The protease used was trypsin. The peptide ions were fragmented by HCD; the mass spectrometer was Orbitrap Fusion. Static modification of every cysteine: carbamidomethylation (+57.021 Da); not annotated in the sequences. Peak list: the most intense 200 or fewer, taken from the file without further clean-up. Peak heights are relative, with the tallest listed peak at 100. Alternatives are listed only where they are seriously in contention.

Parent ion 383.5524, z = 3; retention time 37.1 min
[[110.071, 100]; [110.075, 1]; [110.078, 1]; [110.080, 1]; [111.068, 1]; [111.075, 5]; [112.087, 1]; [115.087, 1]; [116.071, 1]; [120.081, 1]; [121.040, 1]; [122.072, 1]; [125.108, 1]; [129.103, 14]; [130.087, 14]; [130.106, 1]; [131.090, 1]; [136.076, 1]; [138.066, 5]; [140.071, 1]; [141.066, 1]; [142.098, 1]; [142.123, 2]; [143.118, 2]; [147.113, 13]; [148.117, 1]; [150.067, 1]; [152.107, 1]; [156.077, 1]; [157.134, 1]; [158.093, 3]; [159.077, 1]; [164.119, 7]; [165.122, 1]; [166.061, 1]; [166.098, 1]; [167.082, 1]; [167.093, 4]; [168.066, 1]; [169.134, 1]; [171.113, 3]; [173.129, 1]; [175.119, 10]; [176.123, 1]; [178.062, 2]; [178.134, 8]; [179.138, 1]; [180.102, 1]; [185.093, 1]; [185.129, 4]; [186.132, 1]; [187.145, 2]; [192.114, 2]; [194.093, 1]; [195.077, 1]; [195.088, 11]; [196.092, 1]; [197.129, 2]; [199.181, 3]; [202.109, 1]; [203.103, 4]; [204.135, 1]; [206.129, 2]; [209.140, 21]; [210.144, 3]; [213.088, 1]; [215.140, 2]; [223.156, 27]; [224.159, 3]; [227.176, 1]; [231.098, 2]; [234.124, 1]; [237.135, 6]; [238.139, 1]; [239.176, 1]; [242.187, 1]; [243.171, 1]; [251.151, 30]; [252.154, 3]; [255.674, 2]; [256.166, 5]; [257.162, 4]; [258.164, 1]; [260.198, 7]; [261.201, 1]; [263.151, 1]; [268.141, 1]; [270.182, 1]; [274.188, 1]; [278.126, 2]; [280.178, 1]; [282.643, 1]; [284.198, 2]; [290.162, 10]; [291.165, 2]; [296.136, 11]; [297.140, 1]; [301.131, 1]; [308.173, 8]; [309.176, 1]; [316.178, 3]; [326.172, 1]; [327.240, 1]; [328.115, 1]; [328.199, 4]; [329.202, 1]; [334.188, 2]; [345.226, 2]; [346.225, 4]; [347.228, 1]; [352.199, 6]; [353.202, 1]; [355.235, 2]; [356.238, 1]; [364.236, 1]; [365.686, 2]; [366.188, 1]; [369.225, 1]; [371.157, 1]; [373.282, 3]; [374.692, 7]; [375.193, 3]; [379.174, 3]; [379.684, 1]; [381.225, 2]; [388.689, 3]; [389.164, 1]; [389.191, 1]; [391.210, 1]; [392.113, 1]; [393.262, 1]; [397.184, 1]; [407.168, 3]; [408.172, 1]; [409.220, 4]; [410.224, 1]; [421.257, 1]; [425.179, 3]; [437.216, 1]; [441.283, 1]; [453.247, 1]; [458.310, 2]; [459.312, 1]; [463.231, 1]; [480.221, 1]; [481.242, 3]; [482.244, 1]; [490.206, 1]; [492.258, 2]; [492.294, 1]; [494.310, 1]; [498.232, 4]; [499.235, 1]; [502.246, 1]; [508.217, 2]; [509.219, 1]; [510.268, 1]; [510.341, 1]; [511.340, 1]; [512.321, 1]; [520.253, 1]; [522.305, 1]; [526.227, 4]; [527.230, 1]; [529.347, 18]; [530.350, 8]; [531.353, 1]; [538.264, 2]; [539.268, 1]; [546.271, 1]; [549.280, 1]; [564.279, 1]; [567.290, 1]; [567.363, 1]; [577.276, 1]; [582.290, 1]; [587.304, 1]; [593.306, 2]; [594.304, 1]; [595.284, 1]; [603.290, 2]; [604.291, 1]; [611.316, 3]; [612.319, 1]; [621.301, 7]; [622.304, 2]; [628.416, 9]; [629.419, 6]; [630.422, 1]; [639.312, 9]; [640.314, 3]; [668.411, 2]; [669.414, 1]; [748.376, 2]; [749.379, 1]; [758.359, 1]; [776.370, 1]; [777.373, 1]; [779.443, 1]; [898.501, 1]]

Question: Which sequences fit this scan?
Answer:
1) HLTETGHILK: very high

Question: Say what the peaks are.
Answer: y1 (147.113), y2 (260.198), y3 (373.282), y3^2 (187.145), y4 (510.341), y4^2 (255.674), y5 (567.363), y6 (668.411), y8 (898.501), b2 (251.151), b3 (352.199), b4 (481.242), b5 (582.290), b6 (639.312), b7 (776.370), b7^2 (388.689), y1-H2O (129.103), y1-NH3 (130.087), y2-H2O (242.187), y2-NH3 (243.171), y7-H2O (779.443), b3-H2O (334.188), b4-H2O (463.231), b5-H2O (564.279), b5-H2O^2 (282.643), b6-H2O (621.301), b7-H2O (758.359), b7-H2O^2 (379.684), a2 (223.156), a4 (453.247), a6 (611.316), a7 (748.376), int. TG-H2O (141.066), int. TG (159.077), int. GH-CO (167.093), int. GH (195.088), int. LT-H2O (197.129), int. IL-CO (199.181), int. TE-CO (203.103), int. TE-H2O (213.088), int. LT (215.140), int. IL (227.176), int. TE (231.098), int. TGH-H2O (278.126), int. TGH (296.136), int. HIL (364.236), int. TGHI (409.220), int. ETGH (425.179), immonium H (110.071), y1-H2O iso1 (130.106), y1-NH3 iso1 (131.090), y1 iso1 (148.117), int. GH iso1 (196.092), a2 iso1 (224.159), b2 iso1 (252.154), y2 iso1 (261.201), int. TGH iso1 (297.140), b3 iso1 (353.202), b7^2 iso1 (389.191), int. TGHI iso1 (410.224), b4 iso1 (482.244), a6 iso1 (612.319), b6-H2O iso1 (622.304), b6 iso1 (640.314), y6 iso1 (669.414), a7 iso1 (749.379), b7 iso1 (777.373)
Likely also present: HVALAVR, charge 2, m/z 383.24; its peaks: y1 (175.119), b2 (237.135), y2 (274.188), b3 (308.173), y3 (345.226), b4 (421.257), y4 (458.310), b5 (492.294), y5 (529.347), y6 (628.416)